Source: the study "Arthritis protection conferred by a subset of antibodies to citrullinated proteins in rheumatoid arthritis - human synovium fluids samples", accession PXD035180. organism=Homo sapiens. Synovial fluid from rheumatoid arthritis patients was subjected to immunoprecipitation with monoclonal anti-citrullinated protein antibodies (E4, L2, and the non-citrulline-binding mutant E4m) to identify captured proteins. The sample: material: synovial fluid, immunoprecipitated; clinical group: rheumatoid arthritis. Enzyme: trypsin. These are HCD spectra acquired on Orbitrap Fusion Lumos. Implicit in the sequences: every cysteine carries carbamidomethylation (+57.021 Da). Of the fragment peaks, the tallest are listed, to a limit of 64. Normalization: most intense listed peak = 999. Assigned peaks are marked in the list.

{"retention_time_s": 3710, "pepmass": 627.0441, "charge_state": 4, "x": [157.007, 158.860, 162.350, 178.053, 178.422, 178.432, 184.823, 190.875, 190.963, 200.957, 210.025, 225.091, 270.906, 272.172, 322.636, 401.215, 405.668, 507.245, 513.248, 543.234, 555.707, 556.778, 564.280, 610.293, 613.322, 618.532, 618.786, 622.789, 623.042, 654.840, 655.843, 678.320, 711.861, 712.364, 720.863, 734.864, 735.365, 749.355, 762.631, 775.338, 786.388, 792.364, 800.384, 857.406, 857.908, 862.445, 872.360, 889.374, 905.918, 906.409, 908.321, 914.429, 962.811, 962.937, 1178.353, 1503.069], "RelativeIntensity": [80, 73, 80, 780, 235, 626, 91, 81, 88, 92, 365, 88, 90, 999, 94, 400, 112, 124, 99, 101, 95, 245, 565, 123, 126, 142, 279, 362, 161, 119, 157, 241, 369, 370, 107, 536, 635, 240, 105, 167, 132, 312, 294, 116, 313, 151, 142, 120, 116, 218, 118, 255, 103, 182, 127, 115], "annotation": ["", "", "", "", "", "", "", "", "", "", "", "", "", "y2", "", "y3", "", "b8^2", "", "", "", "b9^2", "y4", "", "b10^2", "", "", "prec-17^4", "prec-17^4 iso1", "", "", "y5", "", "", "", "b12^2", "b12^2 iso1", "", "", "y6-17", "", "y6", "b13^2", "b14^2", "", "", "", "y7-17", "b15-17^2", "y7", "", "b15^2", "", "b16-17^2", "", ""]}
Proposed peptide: DQTIRFDHVIT[+27.9949]NMNNNYEPR [fairly confident]
Modified residues: formylation on T11
Calculated mass: 2504.1503 Da
Precursor error: -1.2 ppm
Protein match: Complement C1q subcomponent subunit B (C1QB, P02746)